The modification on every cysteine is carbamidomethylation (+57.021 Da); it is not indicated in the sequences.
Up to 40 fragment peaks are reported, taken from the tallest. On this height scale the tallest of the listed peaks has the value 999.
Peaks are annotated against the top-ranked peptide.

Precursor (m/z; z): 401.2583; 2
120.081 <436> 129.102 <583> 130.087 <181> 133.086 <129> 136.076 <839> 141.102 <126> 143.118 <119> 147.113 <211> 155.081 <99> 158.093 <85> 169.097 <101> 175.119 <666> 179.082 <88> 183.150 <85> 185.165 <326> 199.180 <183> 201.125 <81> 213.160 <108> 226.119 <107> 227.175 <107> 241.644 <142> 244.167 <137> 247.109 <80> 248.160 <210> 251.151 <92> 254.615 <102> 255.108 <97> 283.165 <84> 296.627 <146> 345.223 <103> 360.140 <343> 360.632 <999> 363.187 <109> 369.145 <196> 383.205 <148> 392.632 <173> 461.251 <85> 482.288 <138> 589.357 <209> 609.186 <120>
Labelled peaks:
147.113  y1
248.160  y2
363.187  y3
589.357  y5
213.160  b2
129.102  y1-H2O
130.087  y1-NH3
185.165  a2
Sequence: VLLIDTK
Confidence in the match: 0.90
Lower-ranked matches: none found
Modifications: none
Chemical formula: C37H68N8O11
Neutral mass: 800.502 Da
Stretches of unproven order: V1-L2

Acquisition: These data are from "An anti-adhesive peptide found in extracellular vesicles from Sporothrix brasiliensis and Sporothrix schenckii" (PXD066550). The biological material was derived from Sporothrix sp. The protease here was trypsin. Tandem mass spectra were obtained on Orbitrap Exploris 480 by means of HCD fragmentation.